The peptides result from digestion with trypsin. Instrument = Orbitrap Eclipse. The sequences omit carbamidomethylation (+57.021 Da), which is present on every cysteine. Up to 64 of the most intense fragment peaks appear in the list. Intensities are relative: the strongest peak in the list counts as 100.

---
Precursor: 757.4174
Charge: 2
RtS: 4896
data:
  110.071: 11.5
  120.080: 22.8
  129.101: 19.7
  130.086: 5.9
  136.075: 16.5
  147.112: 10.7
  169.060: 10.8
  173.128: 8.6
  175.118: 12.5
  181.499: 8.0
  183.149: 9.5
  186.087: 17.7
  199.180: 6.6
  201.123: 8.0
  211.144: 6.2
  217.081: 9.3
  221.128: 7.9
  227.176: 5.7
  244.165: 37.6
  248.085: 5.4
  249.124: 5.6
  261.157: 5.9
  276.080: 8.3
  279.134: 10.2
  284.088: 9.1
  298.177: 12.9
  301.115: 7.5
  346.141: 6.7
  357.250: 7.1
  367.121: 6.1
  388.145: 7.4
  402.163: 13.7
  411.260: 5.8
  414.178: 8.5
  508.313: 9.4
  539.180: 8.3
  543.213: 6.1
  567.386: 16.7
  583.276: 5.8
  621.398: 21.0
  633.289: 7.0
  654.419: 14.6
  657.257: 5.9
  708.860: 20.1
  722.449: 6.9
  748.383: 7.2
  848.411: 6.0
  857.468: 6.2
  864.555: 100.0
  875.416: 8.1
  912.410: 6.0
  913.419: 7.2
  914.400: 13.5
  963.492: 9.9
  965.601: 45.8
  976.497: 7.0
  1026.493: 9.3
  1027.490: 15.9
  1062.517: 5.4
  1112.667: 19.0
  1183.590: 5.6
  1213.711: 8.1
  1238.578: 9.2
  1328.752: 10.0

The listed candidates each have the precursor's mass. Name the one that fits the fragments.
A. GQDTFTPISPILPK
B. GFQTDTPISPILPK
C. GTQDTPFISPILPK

Option: A; peptide: GQDTFTPISPILPK. Ion types: b and y; matched: 13 for A, 7 for B and 7 for C.

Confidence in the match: 0.99
Matched peaks: y8 864.56, y9 965.60, y2 244.17, F immonium 120.08, internal-PISPIL 621.40, y1-H2O 129.10, y10 1112.67, b2 186.09, y5 567.39, b10-NH3 1027.49, y6 654.42, b4 402.16, internal-PIS 298.18, b2-NH3 169.06, y1 147.11, y12 1328.75, internal-PI-CO 183.15, internal-PISPI 508.31, b10-H2O 1026.49, internal-DT 217.08, b3-NH3 284.09, internal-IS-CO 173.13, y11 1213.71, internal-IS 201.12, internal-TF-CO 221.13, b3 301.12, y3 357.25, internal-IL-CO 199.18, internal-PI 211.14, y1-NH3 130.09, internal-ISPI 411.26, internal-IL 227.18, internal-TF 249.12